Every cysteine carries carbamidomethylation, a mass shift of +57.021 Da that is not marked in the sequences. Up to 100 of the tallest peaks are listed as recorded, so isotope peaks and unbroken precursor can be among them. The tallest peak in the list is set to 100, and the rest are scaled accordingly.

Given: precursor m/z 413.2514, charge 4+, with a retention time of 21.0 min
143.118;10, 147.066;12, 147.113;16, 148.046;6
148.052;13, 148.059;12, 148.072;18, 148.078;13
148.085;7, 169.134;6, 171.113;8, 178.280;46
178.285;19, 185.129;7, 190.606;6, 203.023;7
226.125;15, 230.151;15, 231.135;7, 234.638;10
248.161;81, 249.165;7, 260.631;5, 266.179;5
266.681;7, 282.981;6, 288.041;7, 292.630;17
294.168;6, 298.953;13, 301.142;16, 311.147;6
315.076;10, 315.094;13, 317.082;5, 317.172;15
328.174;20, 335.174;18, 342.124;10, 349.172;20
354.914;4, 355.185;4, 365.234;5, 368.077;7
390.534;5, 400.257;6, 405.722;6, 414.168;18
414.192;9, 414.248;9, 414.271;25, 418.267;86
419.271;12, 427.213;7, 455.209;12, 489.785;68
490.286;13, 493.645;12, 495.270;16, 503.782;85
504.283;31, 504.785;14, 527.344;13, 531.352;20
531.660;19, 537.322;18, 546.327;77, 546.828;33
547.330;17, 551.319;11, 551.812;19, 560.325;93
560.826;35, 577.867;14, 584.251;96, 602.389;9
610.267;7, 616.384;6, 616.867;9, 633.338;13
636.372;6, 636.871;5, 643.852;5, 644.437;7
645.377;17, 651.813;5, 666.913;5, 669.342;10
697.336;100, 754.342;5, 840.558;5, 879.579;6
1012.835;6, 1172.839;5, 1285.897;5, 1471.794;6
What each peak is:
560.325,b11^2+
418.267,y4
503.782,b10^2+
248.161,y2
560.826,b11^2+ isotope
504.283,b10^2+ isotope
328.174,b3
531.352,y5
551.812,b11-NH3^2+
531.660,y15^3+
645.377,b13^2+
147.113,y1
495.270,b10-NH3^2+
230.151,y2-H2O
504.785,b10^2+ 2nd isotope
577.867,y11^2+
527.344,y10^2+
419.271,y4 isotope
493.645,y14^3+
551.319,b11-H2O^2+
143.118,LG-CO internal
616.867,b12^2+
171.113,LG internal
249.165,y2 isotope
644.437,y6
231.135,y2-NH3
311.147,b3-NH3
405.722,b8^2+
636.372,b13-H2O^2+
400.257,y4-H2O
266.179,y5^2+
840.558,y8
636.871,b13-H2O^2+ isotope
Proposed sequence: GNRPATGRPVLLGITK [confident]
Elemental formula: C72H128N24O20
Mass error: +1.7 ppm
Intensity explained: 42%
Precursor neutral mass: 1648.976 Da
Residues the ladder does not order: P4-A5, G7-R8, P9-V10

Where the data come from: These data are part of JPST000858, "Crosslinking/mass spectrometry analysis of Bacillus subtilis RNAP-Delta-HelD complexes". For digestion, trypsin was used. Acquisition was done on Orbitrap Fusion Lumos.